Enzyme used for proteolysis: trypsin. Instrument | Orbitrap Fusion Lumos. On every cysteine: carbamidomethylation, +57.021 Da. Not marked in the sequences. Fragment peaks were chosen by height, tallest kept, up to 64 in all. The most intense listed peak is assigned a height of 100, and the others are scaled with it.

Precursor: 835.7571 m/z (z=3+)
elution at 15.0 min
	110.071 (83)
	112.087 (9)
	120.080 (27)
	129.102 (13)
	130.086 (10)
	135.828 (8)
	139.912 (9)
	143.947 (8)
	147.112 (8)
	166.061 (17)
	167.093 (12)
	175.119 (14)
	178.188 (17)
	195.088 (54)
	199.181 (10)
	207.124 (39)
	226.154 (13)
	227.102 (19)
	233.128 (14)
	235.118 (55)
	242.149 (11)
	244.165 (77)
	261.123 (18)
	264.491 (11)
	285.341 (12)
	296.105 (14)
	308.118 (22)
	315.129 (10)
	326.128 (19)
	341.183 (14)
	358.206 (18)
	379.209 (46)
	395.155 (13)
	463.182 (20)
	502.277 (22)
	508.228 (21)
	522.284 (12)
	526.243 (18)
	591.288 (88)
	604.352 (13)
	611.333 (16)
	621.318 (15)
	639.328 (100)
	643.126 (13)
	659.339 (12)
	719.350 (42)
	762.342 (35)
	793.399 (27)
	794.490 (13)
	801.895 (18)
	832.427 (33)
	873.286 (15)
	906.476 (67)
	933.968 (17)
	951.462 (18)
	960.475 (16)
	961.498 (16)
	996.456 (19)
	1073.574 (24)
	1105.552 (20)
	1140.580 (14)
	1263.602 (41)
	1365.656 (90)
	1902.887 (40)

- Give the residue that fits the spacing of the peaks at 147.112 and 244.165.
  For a gap of 97.053, the match is proline (P), with residue mass 97.053.

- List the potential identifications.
  HGMSLLPGLPHPYSDLADVFNPK
Posterior probability: 99%

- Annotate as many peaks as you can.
  110.071: immonium H, 120.080: immonium F, 129.102: y1-H2O, 130.086: y1-NH3, 147.112: y1, 167.093: a2, 195.088: b2, 207.124: internal-PH-CO, 226.154: y2-H2O, 233.128: internal-PY-CO, 235.118: internal-PH, 244.165: y2, 261.123: internal-PY, 308.118: b3-H2O, 326.128: b3, 341.183: y3-NH3, 358.206: y3, 395.155: b4-H2O, 463.182: internal-PYSD, 502.277: b10++, 508.228: b5-H2O, 526.243: b5, 604.352: y5, 611.333: a6, 621.318: b6-H2O, 639.328: b6, 793.399: b8, 801.895: b15++, 906.476: b9, 933.968: y17++, 951.462: b18++, 1105.552: y10, 1140.580: b11, 1365.656: y12

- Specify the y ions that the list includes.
  y1, y2, y3, y5, y10, y12 and y17.